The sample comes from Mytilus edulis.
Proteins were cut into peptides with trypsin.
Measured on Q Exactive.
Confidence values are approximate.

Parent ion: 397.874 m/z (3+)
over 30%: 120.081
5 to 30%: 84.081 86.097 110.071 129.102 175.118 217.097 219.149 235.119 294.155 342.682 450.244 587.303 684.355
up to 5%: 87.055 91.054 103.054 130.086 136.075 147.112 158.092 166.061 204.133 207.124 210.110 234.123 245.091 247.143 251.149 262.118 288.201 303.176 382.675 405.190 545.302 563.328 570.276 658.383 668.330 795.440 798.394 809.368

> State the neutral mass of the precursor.
The calculation (m/z − 1.00728) × 3 returns 1190.600 Da.

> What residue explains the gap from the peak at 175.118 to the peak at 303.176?
Here the gap is 128.058, a match for glutamine (Q) with its residue mass of 128.059.

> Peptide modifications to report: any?
No modifications to list.

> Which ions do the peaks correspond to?
175.118 (y1), 303.176 (y2), 450.244 (y3), 587.303 (y4), 294.155 (y4++), 684.355 (y5), 342.682 (y5++), 798.394 (y6), 247.143 (b2), 158.092 (y1-NH3), 570.276 (y4-NH3), 219.149 (a2), 207.124 (int(PH-CO)), 234.123 (int(FN-CO)), 235.119 (int(PH)), 262.118 (int(FN)), 87.055 (N immonium), 110.071 (H immonium), 120.081 (F immonium)

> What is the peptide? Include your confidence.
FVFNPHFQR - very strong